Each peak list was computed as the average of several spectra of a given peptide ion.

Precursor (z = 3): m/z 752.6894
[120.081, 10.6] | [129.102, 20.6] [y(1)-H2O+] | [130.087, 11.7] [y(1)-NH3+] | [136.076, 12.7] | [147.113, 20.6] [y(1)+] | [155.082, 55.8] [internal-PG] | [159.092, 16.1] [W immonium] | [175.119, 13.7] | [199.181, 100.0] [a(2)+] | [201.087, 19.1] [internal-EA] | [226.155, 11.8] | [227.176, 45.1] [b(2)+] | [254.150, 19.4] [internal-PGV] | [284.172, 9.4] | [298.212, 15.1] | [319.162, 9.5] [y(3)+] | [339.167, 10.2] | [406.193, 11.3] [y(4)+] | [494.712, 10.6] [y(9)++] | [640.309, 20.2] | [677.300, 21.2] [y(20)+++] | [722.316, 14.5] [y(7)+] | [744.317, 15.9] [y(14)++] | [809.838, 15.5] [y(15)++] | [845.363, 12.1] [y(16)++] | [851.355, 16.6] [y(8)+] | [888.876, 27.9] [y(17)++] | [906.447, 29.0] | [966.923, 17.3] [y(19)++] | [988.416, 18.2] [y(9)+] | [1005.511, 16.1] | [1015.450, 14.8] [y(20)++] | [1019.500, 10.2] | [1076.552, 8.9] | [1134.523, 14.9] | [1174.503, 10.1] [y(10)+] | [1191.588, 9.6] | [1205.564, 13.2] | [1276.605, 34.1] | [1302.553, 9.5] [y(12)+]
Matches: {"ILPGVSAMGQGAWHEANMSGDK": "confident"}
PTMs: none | Molecular formula: C96H150N28O31S2 | Monoisotopic mass: 2255.0463 Da | Intensity explained: 69% | Backbone bonds with an ion: 14 of 21 | From protein: Putative dimethyl sulfoxide reductase chain YnfE (ynfE, P77374) | Protein positions: 753-774

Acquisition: Species sampled: Escherichia coli. Dissociation method: HCD.